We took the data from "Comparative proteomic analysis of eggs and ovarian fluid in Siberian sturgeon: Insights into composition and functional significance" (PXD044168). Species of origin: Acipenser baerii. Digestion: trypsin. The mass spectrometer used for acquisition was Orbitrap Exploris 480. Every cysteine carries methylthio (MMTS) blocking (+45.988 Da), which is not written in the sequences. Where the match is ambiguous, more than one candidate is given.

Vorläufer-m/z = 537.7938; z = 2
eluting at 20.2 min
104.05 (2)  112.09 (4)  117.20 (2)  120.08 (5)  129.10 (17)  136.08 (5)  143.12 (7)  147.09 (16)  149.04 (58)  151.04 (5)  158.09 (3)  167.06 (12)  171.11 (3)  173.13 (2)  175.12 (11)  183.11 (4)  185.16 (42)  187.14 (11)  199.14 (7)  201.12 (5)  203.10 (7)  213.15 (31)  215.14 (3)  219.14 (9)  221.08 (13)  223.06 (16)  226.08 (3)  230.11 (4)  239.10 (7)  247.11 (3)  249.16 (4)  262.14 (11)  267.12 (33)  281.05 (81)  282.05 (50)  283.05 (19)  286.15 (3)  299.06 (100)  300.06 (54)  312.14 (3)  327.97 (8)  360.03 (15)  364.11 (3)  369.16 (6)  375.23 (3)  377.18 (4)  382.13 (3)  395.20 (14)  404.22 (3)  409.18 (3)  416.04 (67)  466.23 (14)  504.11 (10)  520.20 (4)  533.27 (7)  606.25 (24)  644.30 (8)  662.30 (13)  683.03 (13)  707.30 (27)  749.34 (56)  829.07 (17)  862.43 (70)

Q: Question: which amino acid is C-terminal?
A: R (arginine).

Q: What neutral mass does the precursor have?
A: In daltons, 1073.573, from (m/z − 1.00728) × 2.

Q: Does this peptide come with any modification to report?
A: The answer is no.

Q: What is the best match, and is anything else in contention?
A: VLLSEETQR
Confidence in the match: 0.99

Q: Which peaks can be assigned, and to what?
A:
y1	175.12
y3	404.22
y4	533.27
y5	662.30
y6	749.34
y7	862.43
y2-NH3	286.15
y5-H2O	644.30
immonium R-NH3	112.09

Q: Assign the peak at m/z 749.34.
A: The annotation at m/z 749.34 is y6, which stands for the last 6 residues (SEETQR), charge 1+.